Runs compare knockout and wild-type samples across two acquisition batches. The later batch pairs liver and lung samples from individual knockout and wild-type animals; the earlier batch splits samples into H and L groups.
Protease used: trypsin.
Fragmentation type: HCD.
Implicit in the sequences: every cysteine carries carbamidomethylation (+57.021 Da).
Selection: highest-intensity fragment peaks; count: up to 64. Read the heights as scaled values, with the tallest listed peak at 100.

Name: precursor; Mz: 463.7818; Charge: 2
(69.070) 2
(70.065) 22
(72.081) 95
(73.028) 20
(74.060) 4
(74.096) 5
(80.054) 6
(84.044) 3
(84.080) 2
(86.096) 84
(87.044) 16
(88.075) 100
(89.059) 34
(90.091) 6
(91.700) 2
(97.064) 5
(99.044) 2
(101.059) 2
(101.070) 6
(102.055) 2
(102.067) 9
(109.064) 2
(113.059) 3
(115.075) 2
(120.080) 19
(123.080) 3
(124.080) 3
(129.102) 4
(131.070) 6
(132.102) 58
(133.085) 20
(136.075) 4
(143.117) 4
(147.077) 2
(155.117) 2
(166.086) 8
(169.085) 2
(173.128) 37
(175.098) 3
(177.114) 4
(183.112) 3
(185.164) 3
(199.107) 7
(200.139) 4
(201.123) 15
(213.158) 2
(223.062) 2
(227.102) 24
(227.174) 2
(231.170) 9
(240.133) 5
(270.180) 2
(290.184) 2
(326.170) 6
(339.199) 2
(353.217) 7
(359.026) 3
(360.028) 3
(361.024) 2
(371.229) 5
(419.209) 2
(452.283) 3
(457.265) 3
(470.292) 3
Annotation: 72.08 -> V immonium; 86.10 -> L/I immonium; 132.10 -> y1; 173.13 -> a2; 227.10 -> int PE; 70.07 -> P immonium; 201.12 -> b2; 231.17 -> y2; 199.11 -> int PE-CO; 353.22 -> b4-H2O; 326.17 -> int VPE; 371.23 -> b4; 74.06 -> a1; 84.04 -> E-H2O immonium; 457.27 -> y4; 452.28 -> b5-H2O; 470.29 -> b5; 183.11 -> b2-H2O; 102.06 -> E immonium; 270.18 -> int VLG; 213.16 -> y2-H2O
Shortlist:
1. TVLGVPEVL (0.98)
Elemental formula: C43H75N9O13
Precursor mass error: +0.7 ppm
Share of listed intensity explained: 54%
Specificity: one end was not made by the enzyme
Residues the ladder does not order: T1-V2, L3-G4, P6-E7